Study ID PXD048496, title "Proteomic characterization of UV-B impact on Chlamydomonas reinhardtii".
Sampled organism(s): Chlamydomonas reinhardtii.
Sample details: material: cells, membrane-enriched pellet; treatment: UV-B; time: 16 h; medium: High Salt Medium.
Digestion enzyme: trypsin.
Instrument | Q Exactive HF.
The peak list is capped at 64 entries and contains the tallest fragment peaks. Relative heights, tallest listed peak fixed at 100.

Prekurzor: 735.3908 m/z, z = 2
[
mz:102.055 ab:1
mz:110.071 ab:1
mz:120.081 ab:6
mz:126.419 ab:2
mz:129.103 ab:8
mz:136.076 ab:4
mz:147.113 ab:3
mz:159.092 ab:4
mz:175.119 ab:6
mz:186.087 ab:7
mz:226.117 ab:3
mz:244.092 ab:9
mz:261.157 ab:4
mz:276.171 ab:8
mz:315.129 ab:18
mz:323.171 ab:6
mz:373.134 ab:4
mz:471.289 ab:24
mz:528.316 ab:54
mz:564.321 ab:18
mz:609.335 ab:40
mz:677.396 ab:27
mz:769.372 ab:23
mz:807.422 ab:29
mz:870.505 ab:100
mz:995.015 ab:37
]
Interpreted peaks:
102.055 → imm E
129.103 → y1-H2O
147.113 → y1
159.092 → imm W
186.087 → b2
244.092 → int. NE
261.157 → y3
315.129 → b3
471.289 → y5
528.316 → y6
870.505 → y10
Hits: {"ANEWVSAALGPLGGK": 0.99}
Modified residues: none
Formula: C66H104N18O20
Calculated mass: 1468.7674 Da
Error: -0.3 ppm
Intensity explained: 52%
Backbone bonds with an ion: 7 of 14
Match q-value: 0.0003
Taxon: Chlamydomonas reinhardtii
Neutral mass: 1468.767 Da
Residues whose order the peaks leave open: A1-N2, W4-V5, S6-L9, P11-L12